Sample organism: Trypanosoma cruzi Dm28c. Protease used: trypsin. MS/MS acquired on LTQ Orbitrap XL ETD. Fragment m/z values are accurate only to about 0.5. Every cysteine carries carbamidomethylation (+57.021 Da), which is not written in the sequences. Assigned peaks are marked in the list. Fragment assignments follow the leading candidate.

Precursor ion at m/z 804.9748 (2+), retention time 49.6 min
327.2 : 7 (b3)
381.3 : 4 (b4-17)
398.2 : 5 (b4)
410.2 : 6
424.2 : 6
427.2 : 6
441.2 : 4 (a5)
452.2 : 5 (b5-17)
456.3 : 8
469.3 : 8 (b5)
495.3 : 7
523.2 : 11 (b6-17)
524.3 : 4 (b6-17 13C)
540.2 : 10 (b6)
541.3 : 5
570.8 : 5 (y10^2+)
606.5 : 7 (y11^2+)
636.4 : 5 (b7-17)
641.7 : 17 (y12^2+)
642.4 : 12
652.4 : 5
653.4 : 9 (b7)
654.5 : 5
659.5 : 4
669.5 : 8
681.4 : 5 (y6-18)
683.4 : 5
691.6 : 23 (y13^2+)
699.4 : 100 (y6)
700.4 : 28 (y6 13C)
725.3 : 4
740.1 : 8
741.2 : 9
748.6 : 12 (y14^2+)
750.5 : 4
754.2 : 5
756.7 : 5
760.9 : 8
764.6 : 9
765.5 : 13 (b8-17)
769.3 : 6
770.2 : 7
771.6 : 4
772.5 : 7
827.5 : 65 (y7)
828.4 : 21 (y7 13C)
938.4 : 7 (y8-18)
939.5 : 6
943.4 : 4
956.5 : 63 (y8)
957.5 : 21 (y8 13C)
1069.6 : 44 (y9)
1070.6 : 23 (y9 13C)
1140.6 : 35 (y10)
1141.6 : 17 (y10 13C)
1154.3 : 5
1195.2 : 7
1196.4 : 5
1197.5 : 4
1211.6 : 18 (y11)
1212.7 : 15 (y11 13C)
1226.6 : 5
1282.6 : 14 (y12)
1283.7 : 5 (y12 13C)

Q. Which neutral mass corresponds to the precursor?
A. 1607.935 Da, the result of (m/z minus 1.00728) times 2.

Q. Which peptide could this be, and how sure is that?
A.
#1 INVAAALEKPVNLTR	99%

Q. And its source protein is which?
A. Hydroxymethylglutaryl-coenzyme A synthase N-terminal domain-containing protein (TCDM_09531, V5B9Q1), residues 436 to 450.